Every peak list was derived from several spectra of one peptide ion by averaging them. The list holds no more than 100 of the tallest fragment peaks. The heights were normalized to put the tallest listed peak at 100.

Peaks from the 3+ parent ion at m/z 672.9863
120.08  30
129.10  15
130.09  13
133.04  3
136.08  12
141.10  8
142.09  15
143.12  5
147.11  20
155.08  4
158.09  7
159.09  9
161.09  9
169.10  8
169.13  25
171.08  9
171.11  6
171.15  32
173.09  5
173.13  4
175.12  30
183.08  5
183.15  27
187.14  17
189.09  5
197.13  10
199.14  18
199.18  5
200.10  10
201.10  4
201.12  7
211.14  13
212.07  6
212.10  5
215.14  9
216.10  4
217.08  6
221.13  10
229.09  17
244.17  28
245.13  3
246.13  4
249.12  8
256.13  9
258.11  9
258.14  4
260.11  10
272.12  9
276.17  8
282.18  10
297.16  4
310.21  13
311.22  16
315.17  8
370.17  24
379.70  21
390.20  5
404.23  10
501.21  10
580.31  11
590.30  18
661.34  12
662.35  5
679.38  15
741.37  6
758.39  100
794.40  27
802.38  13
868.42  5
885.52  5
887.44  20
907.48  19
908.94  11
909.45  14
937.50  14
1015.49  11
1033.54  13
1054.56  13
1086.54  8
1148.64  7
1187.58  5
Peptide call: [+42.0106]-VNNMTDLTAQEPAWQTR
Posterior probability: 99%
Mods: acetylation on the N-terminus
Chemical formula: C85H133N25O30S
Intensity explained: 32%
Annotation: 175.12 is y1, 276.17 is y2, 404.23 is y3, 590.30 is y4, 661.34 is y5, 758.39 is y6, 379.70 is y6^2+, 887.44 is y7, 1015.49 is y8, 1086.54 is y9, 1187.58 is y10, 142.09 is b1, 256.13 is b2, 370.17 is b3, 501.21 is b4, 158.09 is y1-NH3, 741.37 is y6-NH3, 159.09 is immonium W, 662.35 is y5 13C

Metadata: Sample origin: Escherichia coli. Fragmentation | HCD.